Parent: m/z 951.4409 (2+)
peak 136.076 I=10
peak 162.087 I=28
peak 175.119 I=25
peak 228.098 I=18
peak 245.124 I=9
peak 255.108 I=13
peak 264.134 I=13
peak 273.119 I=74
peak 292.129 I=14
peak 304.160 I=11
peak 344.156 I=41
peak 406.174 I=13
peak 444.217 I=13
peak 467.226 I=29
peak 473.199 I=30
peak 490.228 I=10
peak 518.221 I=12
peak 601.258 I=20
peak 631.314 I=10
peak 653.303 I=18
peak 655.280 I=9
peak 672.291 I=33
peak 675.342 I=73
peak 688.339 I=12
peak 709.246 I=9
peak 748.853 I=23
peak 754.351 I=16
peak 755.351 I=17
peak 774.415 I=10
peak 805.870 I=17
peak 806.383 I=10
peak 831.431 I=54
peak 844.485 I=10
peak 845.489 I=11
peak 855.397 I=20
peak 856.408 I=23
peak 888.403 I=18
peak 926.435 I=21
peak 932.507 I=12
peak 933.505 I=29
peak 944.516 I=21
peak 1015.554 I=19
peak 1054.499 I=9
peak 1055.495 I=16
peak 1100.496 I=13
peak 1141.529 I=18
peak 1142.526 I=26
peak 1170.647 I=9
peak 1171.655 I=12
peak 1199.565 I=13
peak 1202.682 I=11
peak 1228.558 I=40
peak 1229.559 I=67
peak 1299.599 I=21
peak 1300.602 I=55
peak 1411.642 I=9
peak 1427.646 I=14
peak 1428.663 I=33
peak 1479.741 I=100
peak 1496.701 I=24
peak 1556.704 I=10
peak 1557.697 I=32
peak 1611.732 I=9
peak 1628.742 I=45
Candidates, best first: {"[+57.0215]-SFNPAEVDEHESLAGSR": "doubtful, 35%"}
Peak annotations: y1 = 175.119, y10 = 1100.496, y11 = 1199.565, y14 = 1496.701, y14++ = 748.853, y15++ = 805.870, b2 = 292.129, b3 = 406.174, y2-NH3 = 245.124, a2 = 264.134

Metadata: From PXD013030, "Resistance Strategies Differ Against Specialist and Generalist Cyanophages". Recorded for this sample: organism: Synechococcus; treatment: cyanophage infection. enzyme=trypsin. Acquisition details: instrument Q Exactive, fragmentation HCD.